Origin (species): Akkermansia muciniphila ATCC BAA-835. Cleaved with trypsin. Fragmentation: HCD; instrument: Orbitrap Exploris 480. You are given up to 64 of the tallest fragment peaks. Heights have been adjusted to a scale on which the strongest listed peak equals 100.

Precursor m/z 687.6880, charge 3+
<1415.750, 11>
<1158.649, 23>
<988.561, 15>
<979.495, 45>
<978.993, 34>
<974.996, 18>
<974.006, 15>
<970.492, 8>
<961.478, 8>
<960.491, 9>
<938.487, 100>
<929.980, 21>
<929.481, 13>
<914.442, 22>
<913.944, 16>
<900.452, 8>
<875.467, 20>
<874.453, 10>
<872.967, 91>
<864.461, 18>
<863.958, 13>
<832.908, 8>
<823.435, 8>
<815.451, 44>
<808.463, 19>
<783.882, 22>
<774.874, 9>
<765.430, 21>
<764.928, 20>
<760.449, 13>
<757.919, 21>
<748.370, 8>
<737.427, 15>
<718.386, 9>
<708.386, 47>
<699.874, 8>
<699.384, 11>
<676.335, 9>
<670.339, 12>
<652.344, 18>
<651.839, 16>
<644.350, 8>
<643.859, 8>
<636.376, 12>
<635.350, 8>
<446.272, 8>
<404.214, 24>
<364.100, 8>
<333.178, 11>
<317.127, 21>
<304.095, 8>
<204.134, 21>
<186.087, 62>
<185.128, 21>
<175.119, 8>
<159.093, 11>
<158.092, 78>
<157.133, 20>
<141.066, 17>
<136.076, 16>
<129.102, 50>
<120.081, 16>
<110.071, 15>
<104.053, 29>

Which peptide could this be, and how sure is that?
NAMDTLIARVEEWKAEGK
Posterior probability: 99%

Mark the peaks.
y16++ 938.487 | y15++ 872.967 | a2+ 158.092 | b2+ 186.087 | y1-H2O+ 129.102 | y12++ 708.386 | y14++ 815.451 | M immonium 104.053 | y4+ 404.214 | y13++ 13C 765.430 | y2+ 204.134 | b3+ 317.127 | y16-NH3++ 929.980 | y13++ 764.928 | y11++ 13C 652.344 | y15-H2O++ 13C 864.461 | y11++ 651.839 | y17++ 974.006 | y16-H2O++ 929.481 | y15-H2O++ 863.958 | W immonium 159.093 | y12-H2O++ 699.384 | y3+ 333.178 | y6+ 718.386 | y12-NH3++ 699.874
Probably mixed in: IACEMVEQGLIDWKTAVR [z=3] - y1+ 175.119 | b2+ 185.128 | y4+ 446.272 | y6+ 760.449 | y7+ 875.467 | y8+ 988.561